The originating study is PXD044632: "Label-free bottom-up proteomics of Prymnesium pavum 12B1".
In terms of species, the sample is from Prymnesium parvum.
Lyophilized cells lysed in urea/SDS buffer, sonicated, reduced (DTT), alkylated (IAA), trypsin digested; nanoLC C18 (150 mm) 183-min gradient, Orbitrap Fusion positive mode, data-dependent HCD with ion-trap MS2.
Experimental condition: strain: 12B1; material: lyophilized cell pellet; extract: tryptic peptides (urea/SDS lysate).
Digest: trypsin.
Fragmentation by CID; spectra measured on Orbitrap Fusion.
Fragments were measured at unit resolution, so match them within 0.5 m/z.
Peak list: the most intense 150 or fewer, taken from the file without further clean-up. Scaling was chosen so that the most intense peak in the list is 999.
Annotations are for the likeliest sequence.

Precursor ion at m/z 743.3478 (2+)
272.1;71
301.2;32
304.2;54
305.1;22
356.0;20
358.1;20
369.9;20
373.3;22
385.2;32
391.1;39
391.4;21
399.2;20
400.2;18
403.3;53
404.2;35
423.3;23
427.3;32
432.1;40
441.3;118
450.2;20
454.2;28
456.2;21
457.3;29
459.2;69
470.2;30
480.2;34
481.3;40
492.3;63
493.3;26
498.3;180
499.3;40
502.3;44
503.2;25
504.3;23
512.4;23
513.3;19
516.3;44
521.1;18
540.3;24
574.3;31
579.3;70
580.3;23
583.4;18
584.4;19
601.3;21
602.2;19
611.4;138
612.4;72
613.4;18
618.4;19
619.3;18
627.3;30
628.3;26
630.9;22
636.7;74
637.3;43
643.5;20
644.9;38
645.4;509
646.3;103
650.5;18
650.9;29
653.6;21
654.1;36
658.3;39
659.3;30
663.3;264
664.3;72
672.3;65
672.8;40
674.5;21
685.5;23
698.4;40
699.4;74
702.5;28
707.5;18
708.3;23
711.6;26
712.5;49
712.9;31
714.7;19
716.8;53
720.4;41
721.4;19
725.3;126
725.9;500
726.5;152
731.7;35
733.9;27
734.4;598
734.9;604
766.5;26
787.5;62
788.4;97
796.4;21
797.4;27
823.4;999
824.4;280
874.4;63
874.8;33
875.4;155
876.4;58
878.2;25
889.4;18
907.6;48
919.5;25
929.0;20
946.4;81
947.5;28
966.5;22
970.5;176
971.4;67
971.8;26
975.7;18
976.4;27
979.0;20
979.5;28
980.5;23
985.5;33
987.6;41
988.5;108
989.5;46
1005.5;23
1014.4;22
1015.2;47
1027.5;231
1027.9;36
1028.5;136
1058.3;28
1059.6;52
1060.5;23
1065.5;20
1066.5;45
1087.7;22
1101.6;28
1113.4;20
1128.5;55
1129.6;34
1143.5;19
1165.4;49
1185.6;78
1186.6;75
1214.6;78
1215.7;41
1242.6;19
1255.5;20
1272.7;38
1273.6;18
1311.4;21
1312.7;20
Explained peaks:
y2 304.2
y4 492.3
y5 579.3
y6 726.5
y7 823.4
y8 970.5
y9 1027.5
y10 1128.5
y11 1185.6
y12 1272.7
b4 301.2
b6 459.2
b7 516.3
b8 663.3
b6-18 441.3
b7-18 498.3
b8-18 645.4
prec-18(2+) 734.4
y4 M+1 493.3
b7-18 M+1 499.3
y5 M+1 580.3
b8-18 M+1 646.3
b8 M+1 664.3
y7 M+1 824.4
y8 M+1 971.4
y10 M+1 1129.6
y12 M+1 1273.6
Plausible peptides:
1. AAASGTGFPFSTSER: 99%
Formula: C64H96N18O23; Explained intensity: 44%; Backbone bonds with an ion: 10 of 14; Organism: Prymnesium parvum